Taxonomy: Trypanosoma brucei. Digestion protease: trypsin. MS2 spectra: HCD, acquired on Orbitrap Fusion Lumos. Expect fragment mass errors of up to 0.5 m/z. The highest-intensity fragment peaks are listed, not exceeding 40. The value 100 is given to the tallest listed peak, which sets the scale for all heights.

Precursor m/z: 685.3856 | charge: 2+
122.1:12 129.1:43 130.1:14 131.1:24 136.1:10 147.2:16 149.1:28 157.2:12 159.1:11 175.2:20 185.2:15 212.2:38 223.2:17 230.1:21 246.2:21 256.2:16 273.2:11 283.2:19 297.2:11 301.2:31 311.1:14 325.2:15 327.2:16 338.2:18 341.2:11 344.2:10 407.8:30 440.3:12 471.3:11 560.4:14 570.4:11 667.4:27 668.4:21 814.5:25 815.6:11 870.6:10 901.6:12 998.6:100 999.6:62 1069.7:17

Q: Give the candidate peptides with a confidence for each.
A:
#1 ASAAAPSPFVARPK (0.98)

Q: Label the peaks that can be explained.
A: [(129.1, "y(1)-H2O"), (131.1, "a(2)"), (147.2, "y(1)"), (159.1, "b(2)"), (212.2, "b(3)-H2O"), (230.1, "b(3)"), (273.2, "a(4)"), (283.2, "b(4)-H2O"), (301.2, "b(4)"), (344.2, "a(5)"), (407.8, "y(7)^2"), (471.3, "y(4)"), (570.4, "y(5)"), (814.5, "y(7)"), (815.6, "y(7) 13C"), (901.6, "y(8)"), (998.6, "y(9)"), (999.6, "y(9) 13C"), (1069.7, "y(10)")]

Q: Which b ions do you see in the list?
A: b2, b3 and b4.

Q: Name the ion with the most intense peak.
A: The peak at m/z 998.6 is assigned to y(9), which represents the last 9 residues (PSPFVARPK), charge 1+.

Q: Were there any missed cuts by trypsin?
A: No site was missed.

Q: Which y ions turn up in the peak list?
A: y1, y4, y5, y7, y8, y9 and y10.